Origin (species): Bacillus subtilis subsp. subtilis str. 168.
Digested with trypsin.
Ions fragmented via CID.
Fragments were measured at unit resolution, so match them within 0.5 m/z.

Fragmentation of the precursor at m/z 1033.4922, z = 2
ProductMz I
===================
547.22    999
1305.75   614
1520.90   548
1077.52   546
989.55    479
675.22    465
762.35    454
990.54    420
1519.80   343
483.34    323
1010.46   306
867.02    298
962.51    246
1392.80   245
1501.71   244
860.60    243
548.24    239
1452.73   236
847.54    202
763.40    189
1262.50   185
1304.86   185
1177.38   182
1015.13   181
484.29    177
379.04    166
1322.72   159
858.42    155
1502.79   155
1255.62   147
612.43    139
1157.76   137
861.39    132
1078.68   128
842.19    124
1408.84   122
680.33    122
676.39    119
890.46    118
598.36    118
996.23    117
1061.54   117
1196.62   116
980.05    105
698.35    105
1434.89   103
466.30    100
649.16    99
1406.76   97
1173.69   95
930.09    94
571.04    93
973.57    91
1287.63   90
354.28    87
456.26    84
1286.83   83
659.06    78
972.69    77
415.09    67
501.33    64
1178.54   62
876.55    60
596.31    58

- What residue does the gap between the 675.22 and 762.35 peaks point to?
  The gap equals 87.13 and corresponds to serine (S), which has a residue mass of 87.03.

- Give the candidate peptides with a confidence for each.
  1) ELEELFEVSDISQPAGM[Oxidation]R	99%

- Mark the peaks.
  - b3-H2O+, 354.28
- b4-H2O+, 483.34
- b4+, 501.33
- y5+, 547.22
- y5+ isotope, 548.24
- b5-H2O+, 596.31
- y6+, 675.22
- y6+ isotope, 676.39
- y7+, 762.35
- y7+ isotope, 763.40
- y8-NH3+, 858.42
- b7+, 890.46
- b8+, 989.55
- y9+, 990.54
- y10+, 1077.52
- y10+ isotope, 1078.68
- y12+, 1305.75
- y13+, 1452.73
- b13-H2O+, 1501.71
- b13+, 1519.80

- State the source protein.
  Tyrosine recombinase XerC (xerC, P39776), residues 118 to 135.

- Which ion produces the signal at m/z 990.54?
  m/z 990.54, ion y9+, the last 9 residues (DISQPAGMR), charge 1+.